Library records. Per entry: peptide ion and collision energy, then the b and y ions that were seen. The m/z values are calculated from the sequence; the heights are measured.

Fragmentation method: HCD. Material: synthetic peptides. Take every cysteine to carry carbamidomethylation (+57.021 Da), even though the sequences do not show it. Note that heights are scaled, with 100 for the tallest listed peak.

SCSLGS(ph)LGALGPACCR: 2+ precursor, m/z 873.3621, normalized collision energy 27
175.119	4	y1
248.070	9	b2
335.102	10	b3
335.150	6	y2
448.186	4	b4
495.180	7	y3
663.270	31	y5
706.315	4	y13^2
720.292	100	y6
833.376	39	y7
904.413	20	y8
961.434	63	y9
1074.518	13	y10
1241.517	4	y11
1298.538	10	y12

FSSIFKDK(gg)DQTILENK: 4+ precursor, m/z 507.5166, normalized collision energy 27
147.113	5	y1
235.108	19	b2
252.145	5	y4^2
261.156	23	y2
308.687	3	y5^2
322.140	3	b3
390.198	14	y3
435.224	4	b4
437.551	1	b10^3
471.233	2	b11^3
503.282	100	y4
531.614	1	y12^3
569.309	2	y13^3
582.292	2	b5
589.637	2	b14^3
591.793	1	b9^2
598.320	5	y14^3
616.366	30	y5
627.330	7	y15^3
627.651	6	b15^3
655.822	2	b10^2
659.336	2	y10^2
706.346	9	b11^2
717.414	9	y6
723.383	3	y11^2
762.888	1	b12^2
796.918	12	y12^2
845.473	2	y7
853.460	3	y13^2

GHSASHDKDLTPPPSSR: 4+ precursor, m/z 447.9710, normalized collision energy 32
175.119	11	y1
195.088	38	b2
223.622	3	y4^2
272.148	21	y5^2
282.120	5	b3
289.128	3	b6^2
320.674	22	y6^2
346.641	2	b7^2
349.183	9	y3
410.688	2	b8^2
416.199	9	b12^3
440.189	2	b5
446.236	100	y4
468.202	6	b9^2
524.744	4	b10^2
543.289	70	y5
575.268	9	b11^2
623.794	2	b12^2
640.341	17	y6